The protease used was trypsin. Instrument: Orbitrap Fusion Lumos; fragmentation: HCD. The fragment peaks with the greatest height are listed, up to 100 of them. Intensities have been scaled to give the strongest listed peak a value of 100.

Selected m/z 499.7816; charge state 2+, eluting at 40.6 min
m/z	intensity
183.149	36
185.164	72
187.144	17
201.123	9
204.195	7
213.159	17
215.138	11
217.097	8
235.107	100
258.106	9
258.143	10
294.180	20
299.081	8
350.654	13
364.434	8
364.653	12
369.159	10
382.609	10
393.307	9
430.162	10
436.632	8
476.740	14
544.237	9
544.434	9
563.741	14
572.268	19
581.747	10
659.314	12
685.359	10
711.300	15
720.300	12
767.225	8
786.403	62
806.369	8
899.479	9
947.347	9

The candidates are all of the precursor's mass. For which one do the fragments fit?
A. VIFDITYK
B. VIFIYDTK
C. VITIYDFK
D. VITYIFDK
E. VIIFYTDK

Candidate C, VITIYDFK. Count the b and y ions that match: 3 for A, 3 for B, 6 for C, 4 for D and 3 for E.

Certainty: 0.99
Peak labels: 185.164 a(2), 786.403 y(6), 294.180 y(2), 572.268 y(4), 213.159 b(2), 685.359 y(5), 899.479 y(7)